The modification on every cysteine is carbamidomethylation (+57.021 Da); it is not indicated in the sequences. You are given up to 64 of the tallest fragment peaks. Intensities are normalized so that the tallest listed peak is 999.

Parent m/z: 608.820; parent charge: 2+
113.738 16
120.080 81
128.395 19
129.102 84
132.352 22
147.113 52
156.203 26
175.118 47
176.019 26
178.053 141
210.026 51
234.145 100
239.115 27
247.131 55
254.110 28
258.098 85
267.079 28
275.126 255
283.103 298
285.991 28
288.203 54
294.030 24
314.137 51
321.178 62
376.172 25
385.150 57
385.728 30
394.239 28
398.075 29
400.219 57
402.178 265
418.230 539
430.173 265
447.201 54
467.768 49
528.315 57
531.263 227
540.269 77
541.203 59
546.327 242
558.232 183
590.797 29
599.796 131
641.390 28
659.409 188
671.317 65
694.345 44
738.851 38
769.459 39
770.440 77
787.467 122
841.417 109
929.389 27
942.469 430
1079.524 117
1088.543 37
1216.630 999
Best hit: [Gln->pyro-Glu]-QGNFQIKPSSK (confident)
Modified residues: cyclisation to pyroglutamate on the N-terminus | Elemental formula: C54H85N15O17 | Bonds covered: 8 of 10 | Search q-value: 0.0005 | Precursor neutral mass: 1215.625 Da
Labelled peaks: F immonium = 120.080 | y1-H2O = 129.102 | y1 = 147.113 | y2 = 234.145 | b3 = 283.103 | y3 = 321.178 | y7-NH3(2+) = 385.728 | y7(2+) = 394.239 | y4-H2O = 400.219 | a4 = 402.178 | y4 = 418.230 | b4 = 430.173 | int. GNFQ = 447.201 | y8(2+) = 467.768 | y5-H2O = 528.315 | b5-NH3 = 541.203 | y5 = 546.327 | b5 = 558.232 | y6-H2O = 641.390 | y6 = 659.409 | b6 = 671.317 | y7-H2O = 769.459 | y7-NH3 = 770.440 | y7 = 787.467 | p = 1216.630

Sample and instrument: The sample derives from Drosophila melanogaster. Sample conditions: strain: S2 cell line; material: cells; extract: anti-HA immunoprecipitate, in-gel digest. Cleavage enzyme: trypsin. Analysis was carried out on Orbitrap Fusion Lumos. Processing: isotope clusters collapsed and converted to charge 1; other peaks left as measured.